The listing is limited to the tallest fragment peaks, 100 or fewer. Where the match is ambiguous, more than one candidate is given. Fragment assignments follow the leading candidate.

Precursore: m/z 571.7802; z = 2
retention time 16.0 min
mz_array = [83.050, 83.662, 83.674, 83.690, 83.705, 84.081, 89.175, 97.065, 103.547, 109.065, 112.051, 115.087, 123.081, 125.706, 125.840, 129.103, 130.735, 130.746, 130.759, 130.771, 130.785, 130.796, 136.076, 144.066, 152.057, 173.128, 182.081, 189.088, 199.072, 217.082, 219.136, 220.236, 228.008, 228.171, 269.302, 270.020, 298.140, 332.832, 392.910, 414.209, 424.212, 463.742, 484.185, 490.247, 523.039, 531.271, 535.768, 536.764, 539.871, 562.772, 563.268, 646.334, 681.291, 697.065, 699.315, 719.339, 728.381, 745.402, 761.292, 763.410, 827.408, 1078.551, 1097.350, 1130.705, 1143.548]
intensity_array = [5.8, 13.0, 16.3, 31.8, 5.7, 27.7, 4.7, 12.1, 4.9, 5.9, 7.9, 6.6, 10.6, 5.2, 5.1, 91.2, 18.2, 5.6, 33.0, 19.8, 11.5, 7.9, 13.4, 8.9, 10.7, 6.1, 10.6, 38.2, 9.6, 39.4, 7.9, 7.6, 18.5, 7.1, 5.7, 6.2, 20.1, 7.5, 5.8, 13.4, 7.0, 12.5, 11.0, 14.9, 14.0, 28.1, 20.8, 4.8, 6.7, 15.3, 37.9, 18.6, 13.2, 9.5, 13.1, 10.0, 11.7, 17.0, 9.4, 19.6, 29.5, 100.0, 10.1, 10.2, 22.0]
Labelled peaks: 182.081 [y1 +Y], 699.315 [y5], 827.408 [y6 +K], 414.209 [y6++], 463.742 [y7++ +V], 217.082 [b2 +DT], 719.339 [b6], 763.410 [y6-CH4SO], 199.072 [b2-H2O], 298.140 [b3-H2O], 189.088 [a2], 562.772 [precursor-H2O++], 563.268 [precursor-NH3++], 84.081 [Imm-K-NH3], 136.076 [Imm-Y]
Suggested sequence: DTVKQM(+15.99)NKY
Confidence: almost certain
Mods: oxidation on M6
Formula: C48H79N13O17S
Calculated mass: 1141.5438 Da
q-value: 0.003
Observed mass: 1141.546 Da
Order taken from the database: D1-T2, Q5-M6, N7-K8

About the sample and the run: Derived from Homo sapiens. Experimental condition: material: lung tumor tissue; clinical group: non-small cell lung carcinoma; extract: MHC class I immunoprecipitation (W6/32), eluted peptides. The samples were not digested with a protease. Instrument for these spectra: orbitrap.